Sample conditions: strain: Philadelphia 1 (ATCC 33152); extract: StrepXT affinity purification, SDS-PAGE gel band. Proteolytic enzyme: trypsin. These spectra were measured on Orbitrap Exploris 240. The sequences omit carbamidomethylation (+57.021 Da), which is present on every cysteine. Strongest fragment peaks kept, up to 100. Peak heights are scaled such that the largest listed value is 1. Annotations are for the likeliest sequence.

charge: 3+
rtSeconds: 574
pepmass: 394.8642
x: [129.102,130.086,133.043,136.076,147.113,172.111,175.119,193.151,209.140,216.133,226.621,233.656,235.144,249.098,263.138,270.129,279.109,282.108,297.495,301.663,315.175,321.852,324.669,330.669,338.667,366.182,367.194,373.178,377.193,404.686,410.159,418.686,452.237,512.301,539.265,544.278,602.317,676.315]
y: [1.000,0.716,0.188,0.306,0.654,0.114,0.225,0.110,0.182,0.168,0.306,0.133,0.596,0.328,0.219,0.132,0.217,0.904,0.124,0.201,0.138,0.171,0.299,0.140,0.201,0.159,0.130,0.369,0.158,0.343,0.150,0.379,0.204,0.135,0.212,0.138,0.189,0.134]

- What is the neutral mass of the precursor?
  1181.571 Da. Working: subtract the proton mass 1.00728 from the m/z, then multiply by 3.

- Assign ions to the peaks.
    129.102 y1-H2O
  130.086 y1-NH3
  147.113 y1
  418.686 b7^2
  226.621 b4^2
  539.265 b5
  452.237 b4
  338.667 b6^2
  133.043 Imm-C(cam)
  216.133 y2-H2O
  366.182 y6^2
  315.175 b3
  676.315 b6

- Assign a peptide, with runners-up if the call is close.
  1. RASHSHCLSK (confidence 0.99)

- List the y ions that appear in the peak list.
  y1 and y6.

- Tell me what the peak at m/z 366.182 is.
  Identity of m/z 366.182: y6^2 - the last 6 residues (SHCLSK), charge 2+.

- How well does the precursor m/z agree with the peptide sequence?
  The calculated m/z equals 394.8647; accordingly, the error equals -1.4 ppm.

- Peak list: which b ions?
  b3, b4, b5, b6 and b7.